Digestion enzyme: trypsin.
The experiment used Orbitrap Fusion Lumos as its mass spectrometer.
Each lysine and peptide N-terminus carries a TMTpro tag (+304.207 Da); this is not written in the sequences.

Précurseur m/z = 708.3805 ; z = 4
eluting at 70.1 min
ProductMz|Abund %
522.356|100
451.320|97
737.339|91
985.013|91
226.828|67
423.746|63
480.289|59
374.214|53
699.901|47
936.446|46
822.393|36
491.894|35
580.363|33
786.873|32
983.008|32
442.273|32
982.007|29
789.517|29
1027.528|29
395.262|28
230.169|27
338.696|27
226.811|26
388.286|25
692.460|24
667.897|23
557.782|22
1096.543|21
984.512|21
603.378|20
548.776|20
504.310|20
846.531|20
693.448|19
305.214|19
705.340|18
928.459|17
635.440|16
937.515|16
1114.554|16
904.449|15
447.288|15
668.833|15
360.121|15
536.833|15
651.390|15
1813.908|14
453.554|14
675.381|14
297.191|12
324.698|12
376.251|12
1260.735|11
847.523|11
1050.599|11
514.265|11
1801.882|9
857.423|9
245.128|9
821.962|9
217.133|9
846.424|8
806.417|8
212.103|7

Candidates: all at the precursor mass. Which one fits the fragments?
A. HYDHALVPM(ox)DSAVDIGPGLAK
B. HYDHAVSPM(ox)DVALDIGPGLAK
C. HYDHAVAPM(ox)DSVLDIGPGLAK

B: HYDHAVSPM(ox)DVALDIGPGLAK. b and y ions that find a matching peak: 11 for A, 20 for B and 14 for C.

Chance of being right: 0.99
What each peak is:
212.103 int(GPG)
305.214 whole tag
360.121 int(PM(ox)D)
395.262 y5++
442.273 b1
451.320 y1
453.554 b9+++
491.894 b10+++
514.265 b6++
522.356 y2
548.776 b7-H2O++
557.782 b7++
635.440 y3
692.460 y4
737.339 b10++
786.873 b11++
789.517 y5
822.393 b12++
846.531 y6
857.423 b4
928.459 b5
936.446 b14++
1027.528 b6
1096.543 b7-H2O
1114.554 b7